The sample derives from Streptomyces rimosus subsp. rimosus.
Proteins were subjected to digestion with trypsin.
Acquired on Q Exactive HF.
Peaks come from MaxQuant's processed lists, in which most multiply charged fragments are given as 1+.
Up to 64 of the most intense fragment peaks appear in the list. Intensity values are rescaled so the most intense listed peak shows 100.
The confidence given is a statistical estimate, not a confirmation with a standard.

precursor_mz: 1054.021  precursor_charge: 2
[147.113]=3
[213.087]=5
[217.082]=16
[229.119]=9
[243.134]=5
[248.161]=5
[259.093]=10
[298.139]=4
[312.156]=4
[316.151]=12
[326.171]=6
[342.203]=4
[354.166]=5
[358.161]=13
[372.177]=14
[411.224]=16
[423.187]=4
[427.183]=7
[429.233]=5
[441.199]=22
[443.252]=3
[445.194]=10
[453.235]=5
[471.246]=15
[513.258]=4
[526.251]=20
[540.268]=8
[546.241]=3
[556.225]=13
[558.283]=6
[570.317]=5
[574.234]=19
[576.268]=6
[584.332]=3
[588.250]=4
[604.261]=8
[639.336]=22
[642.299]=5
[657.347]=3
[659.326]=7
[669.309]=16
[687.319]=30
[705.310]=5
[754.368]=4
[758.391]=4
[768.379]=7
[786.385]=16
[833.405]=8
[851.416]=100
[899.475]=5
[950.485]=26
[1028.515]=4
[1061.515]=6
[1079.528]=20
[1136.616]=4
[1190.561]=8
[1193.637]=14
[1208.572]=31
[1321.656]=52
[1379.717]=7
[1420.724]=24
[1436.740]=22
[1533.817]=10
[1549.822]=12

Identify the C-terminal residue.
Lysine (K).

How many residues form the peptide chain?
It has 18 residues.

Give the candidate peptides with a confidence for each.
1) SEVEELVLEEVPDIDYTK	confident

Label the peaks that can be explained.
y7 (851.416), y11 (1321.656), y10 (1208.572), b6 (687.319), y8 (950.485), y12 (1420.724), EVPD internal (441.199), y5 (639.336), y9 (1079.528), y4 (526.251), b5 (574.234), b6-H2O (669.309), y3 (411.224), b2 (217.082), b7 (786.385), VEEL internal (471.246), EEL internal (372.177), EVE internal (358.161), b5-H2O (556.225), b3 (316.151), EE internal (259.093), b4 (445.194), y13 (1533.817), EV internal (229.119), y9++ (540.268), PDIDY internal (604.261), y10-H2O (1190.561), y7-H2O (833.405), b7-H2O (768.379), b4-H2O (427.183), a6 (659.326), y9-H2O (1061.515), EVP internal (326.171), y2 (248.161), b8 (899.475), EL internal (243.134), PD internal (213.087), EEL-H2O internal (354.166), PDIDYT internal (705.310), y6 (754.368), b3-H2O (298.139), ELV internal (342.203), VPD internal (312.156), a7 (758.391), b9 (1028.515), y1 (147.113), a5 (546.241)

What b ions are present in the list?
b2, b3, b4, b5, b6, b7, b8 and b9.

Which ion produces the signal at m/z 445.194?
mz=445.194; ion=b4; description=the first 4 residues (SEVE), charge 1+